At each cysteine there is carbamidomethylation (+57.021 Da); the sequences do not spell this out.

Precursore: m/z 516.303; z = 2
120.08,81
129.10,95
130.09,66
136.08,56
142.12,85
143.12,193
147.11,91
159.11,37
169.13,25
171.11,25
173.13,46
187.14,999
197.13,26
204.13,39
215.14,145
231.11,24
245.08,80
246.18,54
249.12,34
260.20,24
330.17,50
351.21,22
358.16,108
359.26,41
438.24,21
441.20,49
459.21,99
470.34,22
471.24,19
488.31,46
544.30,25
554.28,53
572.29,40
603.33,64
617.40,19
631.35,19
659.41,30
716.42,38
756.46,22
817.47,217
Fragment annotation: 147.11 is y1 +K; 246.18 is y2 +V; 359.26 is y3 +L; 488.31 is y4 +E; 603.33 is y5 +D; 716.42 is y6 +I; 817.47 is y7 +T; 215.14 is b2 +TI; 544.30 is b5 +TID; 129.10 is y1-18; 130.09 is y1-17; 197.13 is b2-18; 187.14 is a2; 245.08 is internal-DE; 330.17 is internal-TID; 358.16 is internal-IDE; 459.21 is internal-TIDE; 471.24 is internal-IDEL
Candidates, best first:
1. TITIDELVK (almost certain)
PTMs: none | Formula: C46H82N10O16 | Monoisotopic mass: 1030.5910 Da | Intensity explained: 70% | Bonds covered: 7 of 8 | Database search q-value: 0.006 | Observed mass: 1030.591 Da | Order taken from the database: T1-I2

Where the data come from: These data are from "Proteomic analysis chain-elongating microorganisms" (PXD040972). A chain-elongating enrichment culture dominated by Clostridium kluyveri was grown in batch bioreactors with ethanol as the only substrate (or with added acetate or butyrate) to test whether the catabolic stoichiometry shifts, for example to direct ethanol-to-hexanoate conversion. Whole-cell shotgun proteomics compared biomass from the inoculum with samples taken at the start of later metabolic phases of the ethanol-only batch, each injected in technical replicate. Sample details: organism: Clostridium kluyveri-dominated enrichment culture; material: cell pellet; medium: mineral medium. The proteins had been digested by trypsin. Peptides were fragmented with HCD and the spectra were recorded on Q Exactive.